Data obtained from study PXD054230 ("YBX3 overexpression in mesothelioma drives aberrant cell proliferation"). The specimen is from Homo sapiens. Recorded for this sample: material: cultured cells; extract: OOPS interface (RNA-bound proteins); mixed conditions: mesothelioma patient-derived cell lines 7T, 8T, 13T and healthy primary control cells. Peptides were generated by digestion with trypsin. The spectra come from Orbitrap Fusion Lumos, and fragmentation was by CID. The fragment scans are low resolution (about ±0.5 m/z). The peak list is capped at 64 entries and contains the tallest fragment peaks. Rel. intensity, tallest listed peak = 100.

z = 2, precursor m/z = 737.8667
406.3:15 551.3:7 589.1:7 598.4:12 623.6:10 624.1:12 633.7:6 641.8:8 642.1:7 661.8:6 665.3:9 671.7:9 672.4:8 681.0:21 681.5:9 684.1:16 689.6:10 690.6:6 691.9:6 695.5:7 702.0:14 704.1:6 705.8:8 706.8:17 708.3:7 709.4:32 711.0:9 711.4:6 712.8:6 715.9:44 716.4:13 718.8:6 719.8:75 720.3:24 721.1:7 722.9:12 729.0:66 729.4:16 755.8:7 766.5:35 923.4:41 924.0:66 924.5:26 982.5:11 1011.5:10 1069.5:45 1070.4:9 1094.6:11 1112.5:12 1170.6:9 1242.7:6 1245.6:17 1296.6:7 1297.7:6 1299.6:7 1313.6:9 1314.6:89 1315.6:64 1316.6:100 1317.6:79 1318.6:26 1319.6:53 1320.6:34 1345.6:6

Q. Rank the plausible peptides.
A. {"[TMTpro]-TSSETNSTTSR": "99%"}

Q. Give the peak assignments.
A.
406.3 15 b1
551.3 7 y5
589.1 7 unknown
598.4 12 unknown
623.6 10 unknown
624.1 12 unknown
633.7 6 unknown
641.8 8 unknown
642.1 7 unknown
661.8 6 unknown
665.3 9 y6
671.7 9 unknown
672.4 8 unknown
681.0 21 unknown
681.5 9 a4
684.1 16 unknown
689.6 10 unknown
690.6 6 unknown
691.9 6 unknown
695.5 7 unknown
702.0 14 unknown
704.1 6 unknown
705.8 8 unknown
706.8 17 unknown
708.3 7 unknown
709.4 32 b4
711.0 9 unknown
711.4 6 unknown
712.8 6 unknown
715.9 44 unknown
716.4 13 unknown
718.8 6 unknown
719.8 75 unknown
720.3 24 unknown
721.1 7 unknown
722.9 12 unknown
729.0 66 precursor-H2O²⁺
729.4 16 unknown
755.8 7 unknown
766.5 35 y7
923.4 41 unknown
924.0 66 unknown
924.5 26 unknown
982.5 11 y9
1011.5 10 b7
1069.5 45 y10
1070.4 9 y10 13C
1094.6 11 b8-H2O
1112.5 12 b8
1170.6 9 unknown
1242.7 6 unknown
1245.6 17 unknown
1296.6 7 unknown
1297.7 6 unknown
1299.6 7 unknown
1313.6 9 unknown
1314.6 89 unknown
1315.6 64 unknown
1316.6 100 unknown
1317.6 79 unknown
1318.6 26 unknown
1319.6 53 unknown
1320.6 34 unknown
1345.6 6 unknown

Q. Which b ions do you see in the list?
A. b1, b4, b7 and b8.

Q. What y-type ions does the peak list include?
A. y5, y6, y7, y9 and y10.

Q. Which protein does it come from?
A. Biorientation of chromosomes in cell division protein 1-like 1 (BOD1L1, Q8NFC6), residues 2824 to 2834.

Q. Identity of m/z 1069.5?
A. At m/z 1069.5 the ion is y10, which denotes the last 10 residues (SSETNSTTSR), charge 1+.